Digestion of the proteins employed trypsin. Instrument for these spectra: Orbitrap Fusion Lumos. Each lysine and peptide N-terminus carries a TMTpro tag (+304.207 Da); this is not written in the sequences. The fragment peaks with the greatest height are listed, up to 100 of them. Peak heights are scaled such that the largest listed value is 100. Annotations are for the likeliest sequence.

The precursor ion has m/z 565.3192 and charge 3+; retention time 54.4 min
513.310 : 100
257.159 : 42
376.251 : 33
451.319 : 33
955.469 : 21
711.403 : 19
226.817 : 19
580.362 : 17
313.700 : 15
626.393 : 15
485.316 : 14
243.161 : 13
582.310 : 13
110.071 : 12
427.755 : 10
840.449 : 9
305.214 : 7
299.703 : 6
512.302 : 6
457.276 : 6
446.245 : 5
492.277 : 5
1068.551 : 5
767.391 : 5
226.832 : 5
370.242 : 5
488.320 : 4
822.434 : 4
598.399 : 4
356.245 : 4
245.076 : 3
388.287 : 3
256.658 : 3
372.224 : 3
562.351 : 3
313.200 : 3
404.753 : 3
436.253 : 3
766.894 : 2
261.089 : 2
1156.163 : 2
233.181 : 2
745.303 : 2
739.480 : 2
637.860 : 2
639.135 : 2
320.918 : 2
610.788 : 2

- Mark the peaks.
  110.071 [immonium H], 245.076 [int N(+0.98)E], 257.159 [b(2)^2+], 261.089 [int EM], 305.214 [tag ion], 313.700 [b(3)^2+], 370.242 [b(4)^2+], 376.251 [b(1)], 427.755 [b(5)^2+], 451.319 [y(1)], 485.316 [a(2)], 492.277 [b(6)^2+], 513.310 [b(2)], 562.351 [y(2)-H2O], 580.362 [y(2)], 598.399 [a(3)], 626.393 [b(3)], 711.403 [y(3)], 739.480 [b(4)], 822.434 [y(4)-H2O], 840.449 [y(4)], 955.469 [y(5)], 1068.551 [y(6)]

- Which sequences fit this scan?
  AHILN(+0.98)EMEK
Match confidence: confident
Close rivals: -

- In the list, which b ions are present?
  b1, b2, b3, b4, b5 and b6.

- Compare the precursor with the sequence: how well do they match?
  The calculated m/z comes out at 565.3195, for an error of -0.5 ppm.